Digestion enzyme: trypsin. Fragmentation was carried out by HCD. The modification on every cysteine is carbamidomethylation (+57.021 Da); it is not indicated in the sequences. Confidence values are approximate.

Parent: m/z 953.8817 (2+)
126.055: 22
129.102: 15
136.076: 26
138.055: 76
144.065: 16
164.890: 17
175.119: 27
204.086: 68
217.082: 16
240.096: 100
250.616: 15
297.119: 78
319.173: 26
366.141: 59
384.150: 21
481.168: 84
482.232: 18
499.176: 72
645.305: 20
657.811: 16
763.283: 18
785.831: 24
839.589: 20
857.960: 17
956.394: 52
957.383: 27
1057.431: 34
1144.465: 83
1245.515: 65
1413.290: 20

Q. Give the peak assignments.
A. 136.08 (imm Y) | 175.12 (y1) | 217.08 (int(SE)) | 240.10 (b2) | 297.12 (b3) | 319.17 (y3) | 366.14 (b4-H2O) | 384.15 (b4) | 481.17 (b5-H2O) | 482.23 (y4) | 499.18 (b5) | 763.28 (b7) | 956.39 (y8) | 1057.43 (y9) | 1144.47 (y10) | 1245.52 (y11)

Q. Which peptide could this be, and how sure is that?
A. [-17.0265]-QQGSDYTSTSEEEYGSR
Chance of being right: 99%

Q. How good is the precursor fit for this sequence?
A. m/z (calc) = 953.8823; error = -0.6 ppm.